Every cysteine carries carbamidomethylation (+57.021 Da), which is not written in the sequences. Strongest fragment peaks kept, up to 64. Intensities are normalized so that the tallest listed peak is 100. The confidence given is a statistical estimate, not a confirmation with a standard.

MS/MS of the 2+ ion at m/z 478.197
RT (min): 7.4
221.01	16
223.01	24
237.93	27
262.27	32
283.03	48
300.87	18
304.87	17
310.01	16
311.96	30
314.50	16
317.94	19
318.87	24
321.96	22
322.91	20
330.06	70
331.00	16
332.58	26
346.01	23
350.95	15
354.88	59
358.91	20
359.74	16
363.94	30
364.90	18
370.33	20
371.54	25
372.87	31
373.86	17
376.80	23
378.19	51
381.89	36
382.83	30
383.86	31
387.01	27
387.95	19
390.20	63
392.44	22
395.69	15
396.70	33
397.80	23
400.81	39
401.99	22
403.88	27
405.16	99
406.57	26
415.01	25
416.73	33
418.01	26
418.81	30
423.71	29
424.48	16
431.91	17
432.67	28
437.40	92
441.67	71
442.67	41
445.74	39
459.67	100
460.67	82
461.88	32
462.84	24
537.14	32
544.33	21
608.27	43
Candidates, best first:
1) EAM(+15.99)AM(+15.99)GADK, probability 95%
Mods: oxidation on M3 and oxidation on M5; Theoretical neutral mass: 954.3787 Da; Matched intensity: 14%; From protein: Electron transfer flavoprotein small subunit (HMPREF0389_00743, D6GPX0); Protein positions: 72-80; Species: Filifactor alocis; Neutral mass: 954.379 Da; Residues whose order the peaks leave open: E1-A2, G6-A7, D8-K9
Peak labels:
221.01	16 ?
223.01	24 ?
237.93	27 ?
262.27	32 y2+
283.03	48 ?
300.87	18 ?
304.87	17 ?
310.01	16 ?
311.96	30 ?
314.50	16 ?
317.94	19 ?
318.87	24 ?
321.96	22 ?
322.91	20 ?
330.06	70 b3-H2O+
331.00	16 ?
332.58	26 ?
346.01	23 ?
350.95	15 ?
354.88	59 ?
358.91	20 ?
359.74	16 ?
363.94	30 ?
364.90	18 ?
370.33	20 ?
371.54	25 ?
372.87	31 ?
373.86	17 ?
376.80	23 ?
378.19	51 y7++
381.89	36 ?
382.83	30 ?
383.86	31 ?
387.01	27 ?
387.95	19 ?
390.20	63 y4+
392.44	22 ?
395.69	15 ?
396.70	33 ?
397.80	23 ?
400.81	39 ?
401.99	22 ?
403.88	27 ?
405.16	99 ?
406.57	26 ?
415.01	25 ?
416.73	33 ?
418.01	26 ?
418.81	30 ?
423.71	29 ?
424.48	16 ?
431.91	17 ?
432.67	28 ?
437.40	92 ?
441.67	71 ?
442.67	41 ?
445.74	39 ?
459.67	100 ?
460.67	82 ?
461.88	32 ?
462.84	24 ?
537.14	32 y5+
544.33	21 ?
608.27	43 y6+

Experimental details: Biological source: Filifactor alocis. The protease used was trypsin. MS2 spectra: HCD, acquired on Orbitrap Fusion. The fragment scans are low resolution (about ±0.5 m/z).